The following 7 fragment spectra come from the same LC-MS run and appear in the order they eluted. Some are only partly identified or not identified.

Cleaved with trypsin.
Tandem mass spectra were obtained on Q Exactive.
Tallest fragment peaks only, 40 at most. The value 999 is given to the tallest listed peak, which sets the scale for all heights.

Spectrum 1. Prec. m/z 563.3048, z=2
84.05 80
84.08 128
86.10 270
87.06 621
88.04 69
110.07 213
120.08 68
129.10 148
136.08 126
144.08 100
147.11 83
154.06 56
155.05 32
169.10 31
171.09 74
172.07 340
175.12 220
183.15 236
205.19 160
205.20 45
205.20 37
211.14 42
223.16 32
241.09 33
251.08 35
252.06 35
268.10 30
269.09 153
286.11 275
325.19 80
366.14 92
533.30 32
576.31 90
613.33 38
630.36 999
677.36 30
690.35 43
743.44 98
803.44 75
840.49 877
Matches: {"NGNPIPGTTVR": 0.99}
Fragment annotation: 86.10 [L/I immonium] | 87.06 [a1] | 144.08 [a2] | 154.06 [b2-H2O] | 155.05 [b2-NH3] | 172.07 [b2] | 175.12 [y1] | 183.15 [internal-PI-CO] | 211.14 [internal-PI] | 268.10 [b3-H2O] | 269.09 [b3-NH3] | 286.11 [b3] | 325.19 [internal-NPI] | 366.14 [b4-NH3] | 533.30 [y5] | 613.33 [y6-NH3] | 630.36 [y6] | 743.44 [y7] | 840.49 [y8]

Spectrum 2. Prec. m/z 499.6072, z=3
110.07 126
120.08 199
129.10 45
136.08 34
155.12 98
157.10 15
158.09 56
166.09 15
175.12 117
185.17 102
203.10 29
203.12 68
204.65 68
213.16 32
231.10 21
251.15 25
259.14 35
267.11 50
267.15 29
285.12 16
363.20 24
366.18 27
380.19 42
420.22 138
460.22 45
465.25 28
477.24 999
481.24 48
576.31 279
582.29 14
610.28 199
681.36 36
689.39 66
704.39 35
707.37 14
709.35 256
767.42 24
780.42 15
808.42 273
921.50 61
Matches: {"TEIHEVVLVGGSTR": 0.99}
Fragment annotation: 110.07 [H immonium] | 129.10 [internal-VG-CO] | 157.10 [internal-VG] | 158.09 [y1-NH3] | 175.12 [y1] | 185.17 [internal-VL-CO] | 203.10 [a2] | 213.16 [internal-VL] | 231.10 [b2] | 251.15 [internal-IH] | 259.14 [y2-NH3] | 267.11 [internal-HE] | 363.20 [y3] | 366.18 [internal-HEV] | 380.19 [internal-EIH] | 420.22 [y4] | 460.22 [y5-NH3] | 465.25 [internal-HEVV] | 477.24 [y5] | 481.24 [b4] | 576.31 [y6] | 582.29 [a5] | 610.28 [b5] | 681.36 [a6] | 689.39 [y7] | 709.35 [b6] | 780.42 [a7] | 808.42 [b7] | 921.50 [b8]

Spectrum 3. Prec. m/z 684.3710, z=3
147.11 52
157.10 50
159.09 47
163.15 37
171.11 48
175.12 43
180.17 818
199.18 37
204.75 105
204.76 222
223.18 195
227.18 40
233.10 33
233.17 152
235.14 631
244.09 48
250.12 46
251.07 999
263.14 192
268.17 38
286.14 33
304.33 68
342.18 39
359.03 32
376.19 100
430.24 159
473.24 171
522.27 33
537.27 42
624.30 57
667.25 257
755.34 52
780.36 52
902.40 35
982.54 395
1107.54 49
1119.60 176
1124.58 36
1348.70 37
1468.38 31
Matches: {"YVATLGVEVHPLVFYTSR": 0.60}
Fragment annotation: 175.12 [y1] | 235.14 [a2] | 263.14 [b2] | 286.14 [internal-GVE] | 982.54 [y8] | 1119.60 [y9]

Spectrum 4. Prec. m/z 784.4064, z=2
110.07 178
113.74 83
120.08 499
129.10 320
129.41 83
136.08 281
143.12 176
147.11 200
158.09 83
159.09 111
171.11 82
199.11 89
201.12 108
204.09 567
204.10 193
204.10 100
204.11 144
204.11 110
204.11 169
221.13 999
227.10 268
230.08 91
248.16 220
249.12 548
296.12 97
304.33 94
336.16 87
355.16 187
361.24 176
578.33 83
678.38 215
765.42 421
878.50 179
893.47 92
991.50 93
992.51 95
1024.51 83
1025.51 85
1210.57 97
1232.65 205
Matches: {"TFSPEQISSMVLTK": 0.99}
Fragment annotation: 120.08 [F immonium] | 129.10 [y1-H2O] | 147.11 [y1] | 199.11 [internal-PE-CO] | 201.12 [internal-IS] | 221.13 [a2] | 227.10 [internal-PE] | 248.16 [y2] | 249.12 [b2] | 336.16 [b3] | 355.16 [internal-PEQ] | 361.24 [y3] | 678.38 [y6] | 765.42 [y7] | 878.50 [y8] | 1232.65 [y11]

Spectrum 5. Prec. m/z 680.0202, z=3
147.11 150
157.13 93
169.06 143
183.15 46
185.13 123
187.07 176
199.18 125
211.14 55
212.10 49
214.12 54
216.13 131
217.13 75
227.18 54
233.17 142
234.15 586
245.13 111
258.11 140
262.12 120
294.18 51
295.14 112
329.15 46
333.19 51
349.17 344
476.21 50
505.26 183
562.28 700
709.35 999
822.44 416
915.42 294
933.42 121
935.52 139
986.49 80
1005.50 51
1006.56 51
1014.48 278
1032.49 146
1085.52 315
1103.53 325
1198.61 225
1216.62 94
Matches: {"EGAMSRPFGVALLFGGVDSK": 0.99}
Fragment annotation: 147.11 [y1] | 157.13 [internal-AL-CO] | 169.06 [b2-H2O] | 185.13 [internal-AL] | 187.07 [b2] | 199.18 [internal-LL-CO] | 214.12 [internal-GGV] | 216.13 [y2-H2O] | 217.13 [internal-PF-CO] | 227.18 [internal-LL] | 234.15 [y2] | 245.13 [internal-PF] | 258.11 [b3] | 262.12 [internal-FGG] | 329.15 [internal-GGVD] | 349.17 [y3] | 505.26 [y5] | 562.28 [y6] | 709.35 [y7] | 822.44 [y8] | 915.42 [b9-H2O] | 933.42 [b9] | 935.52 [y9] | 1006.56 [y10] | 1014.48 [b10-H2O] | 1032.49 [b10] | 1085.52 [b11-H2O] | 1103.53 [b11] | 1198.61 [b12-H2O] | 1216.62 [b12]

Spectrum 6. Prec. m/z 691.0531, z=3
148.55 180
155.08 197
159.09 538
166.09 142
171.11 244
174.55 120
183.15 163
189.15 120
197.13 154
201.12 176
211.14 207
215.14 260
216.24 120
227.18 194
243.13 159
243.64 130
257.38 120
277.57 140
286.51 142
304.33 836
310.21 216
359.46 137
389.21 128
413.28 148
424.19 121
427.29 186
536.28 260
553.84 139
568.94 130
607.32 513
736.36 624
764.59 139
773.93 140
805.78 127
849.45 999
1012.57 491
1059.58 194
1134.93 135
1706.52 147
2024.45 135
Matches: {"IKDVILESNPLLEAFGNAK": 0.90}
Fragment annotation: 201.12 [y2-NH3] | 389.21 [y4] | 536.28 [y5] | 607.32 [y6] | 736.36 [y7] | 849.45 [y8] | 1012.57 [b9] | 1059.58 [y10]

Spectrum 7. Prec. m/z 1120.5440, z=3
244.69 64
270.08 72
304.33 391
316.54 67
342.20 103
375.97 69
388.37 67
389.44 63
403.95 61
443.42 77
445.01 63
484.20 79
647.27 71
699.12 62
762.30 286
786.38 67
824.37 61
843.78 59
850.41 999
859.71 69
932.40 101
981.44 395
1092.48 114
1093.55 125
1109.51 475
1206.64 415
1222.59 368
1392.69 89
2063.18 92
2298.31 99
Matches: {"LLDIDSEHLGIPEQEYDAVIQMPSSEFQR": 0.90}
Fragment annotation: 342.20 [b3] | 484.20 [internal-PEQE] | 647.27 [internal-PEQEY] | 762.30 [internal-PEQEYD] | 786.38 [b7] | 850.41 [y7] | 981.44 [y8] | 1092.48 [y9-NH3] | 1093.55 [b10] | 1109.51 [y9] | 1206.64 [b11] | 1222.59 [y10] | 1392.69 [y12]